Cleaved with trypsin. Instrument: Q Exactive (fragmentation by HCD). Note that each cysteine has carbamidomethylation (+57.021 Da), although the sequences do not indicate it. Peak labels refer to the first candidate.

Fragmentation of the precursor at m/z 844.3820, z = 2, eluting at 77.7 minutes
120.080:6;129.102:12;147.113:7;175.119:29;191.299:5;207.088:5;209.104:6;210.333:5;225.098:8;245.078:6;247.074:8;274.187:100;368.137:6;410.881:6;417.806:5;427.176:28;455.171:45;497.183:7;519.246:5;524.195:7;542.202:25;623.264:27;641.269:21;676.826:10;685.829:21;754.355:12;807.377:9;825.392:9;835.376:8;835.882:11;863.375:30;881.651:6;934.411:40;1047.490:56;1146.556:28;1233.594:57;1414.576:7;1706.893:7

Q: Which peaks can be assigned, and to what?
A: 175.12: y1, 207.09: internal HS-H2O, 209.10: internal AH, 225.10: internal HS, 245.08: internal ED, 247.07: b2, 274.19: y2, 427.18: a4, 455.17: b4, 524.20: b5-H2O, 542.20: b5, 623.26: b6-H2O, 641.27: b6, 676.83: y12-H2O++, 685.83: y12++, 754.36: b7, 807.38: b8-H2O, 825.39: b8, 835.38: p-H2O++, 835.88: p-H2O++ isotope, 863.38: y7, 934.41: y8, 1047.49: y9, 1146.56: y10, 1233.59: y11, 1414.58: b13

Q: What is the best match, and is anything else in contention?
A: {"DMAHSVLATEEDDVR": "very strong, 99%"}

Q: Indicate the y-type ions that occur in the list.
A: y1, y2, y7, y8, y9, y10, y11 and y12.

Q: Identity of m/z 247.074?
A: Ion: b2. m/z: 247.074. Corresponds to the first 2 residues (DM), charge 1+.

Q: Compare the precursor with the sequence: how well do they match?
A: We calculate m/z 844.3832, so the error is -1.5 ppm.

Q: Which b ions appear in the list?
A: b2, b4, b5, b6, b7, b8 and b13.